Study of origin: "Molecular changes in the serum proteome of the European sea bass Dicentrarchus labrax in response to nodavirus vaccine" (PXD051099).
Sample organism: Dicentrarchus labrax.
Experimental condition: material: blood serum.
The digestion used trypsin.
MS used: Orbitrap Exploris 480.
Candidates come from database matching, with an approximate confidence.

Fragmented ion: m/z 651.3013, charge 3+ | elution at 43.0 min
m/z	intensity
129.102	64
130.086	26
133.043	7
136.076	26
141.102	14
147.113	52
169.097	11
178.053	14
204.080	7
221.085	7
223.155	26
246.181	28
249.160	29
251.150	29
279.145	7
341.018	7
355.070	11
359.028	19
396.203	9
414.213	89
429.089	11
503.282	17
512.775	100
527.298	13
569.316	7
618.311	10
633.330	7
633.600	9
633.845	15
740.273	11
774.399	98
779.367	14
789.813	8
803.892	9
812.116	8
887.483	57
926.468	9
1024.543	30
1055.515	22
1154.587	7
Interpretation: C(cam)ANPGEASSYYAVAVVKK, carrying a calcium ion in place of two protons (+37.947 Da) at an undetermined site
How sure: low
Observed mass: 1950.882 Da
Matched peaks: 147.11 (y1); 803.89 (y15^2+); 129.10 (y1-18); 130.09 (y1-17); 133.04 (a1); 204.08 (a2); 136.08 (imm. Y)